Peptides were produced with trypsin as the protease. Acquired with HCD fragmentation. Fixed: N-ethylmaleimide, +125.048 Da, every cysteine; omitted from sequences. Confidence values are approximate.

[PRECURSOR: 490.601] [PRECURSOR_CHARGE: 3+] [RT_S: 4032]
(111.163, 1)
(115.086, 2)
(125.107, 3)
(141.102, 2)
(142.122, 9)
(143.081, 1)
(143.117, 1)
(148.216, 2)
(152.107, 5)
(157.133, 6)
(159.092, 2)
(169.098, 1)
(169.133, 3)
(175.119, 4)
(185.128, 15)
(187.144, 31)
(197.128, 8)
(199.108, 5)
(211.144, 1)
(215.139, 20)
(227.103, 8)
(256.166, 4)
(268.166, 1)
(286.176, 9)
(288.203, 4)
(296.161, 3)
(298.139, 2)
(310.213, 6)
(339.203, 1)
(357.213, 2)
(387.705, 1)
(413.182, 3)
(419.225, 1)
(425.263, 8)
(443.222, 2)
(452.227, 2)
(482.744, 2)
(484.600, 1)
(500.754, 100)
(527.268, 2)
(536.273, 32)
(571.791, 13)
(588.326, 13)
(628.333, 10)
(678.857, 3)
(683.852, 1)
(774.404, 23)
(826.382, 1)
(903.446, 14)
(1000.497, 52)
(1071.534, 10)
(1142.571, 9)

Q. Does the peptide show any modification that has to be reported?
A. None.

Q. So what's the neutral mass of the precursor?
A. Applying (m/z − 1.00728) × 3 yields 1468.781 Da.

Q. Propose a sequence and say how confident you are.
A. LTLAAPEWYHLR
Confidence: confident
Also possible: none found

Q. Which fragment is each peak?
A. internal AA-CO 115.086; internal AP-CO 141.102; internal AA 143.081; internal LA-CO 157.133; Imm-W 159.092; internal AP 169.098; y1 175.119; internal LA 185.128; a2 187.144; b2-H2O 197.128; internal PE-CO 199.108; b2 215.139; internal PE 227.103; internal LAA 256.166; internal TLA-H2O 268.166; internal TLA 286.176; y2 288.203; internal APE 298.139; b3-H2O 310.213; internal TLAA 357.213; y5++ 387.705; internal PEW 413.182; y10+++ 419.225; y3 425.263; y6-H2O++ 443.222; y6++ 452.227; p-H2O+++ 484.600; y7++ 500.754; y8-H2O++ 527.268; y8++ 536.273; y9++ 571.791; y4 588.326; y10++ 628.333; y11++ 678.857; y5 774.404; y6 903.446; y7 1000.497; y8 1071.534; y9 1142.571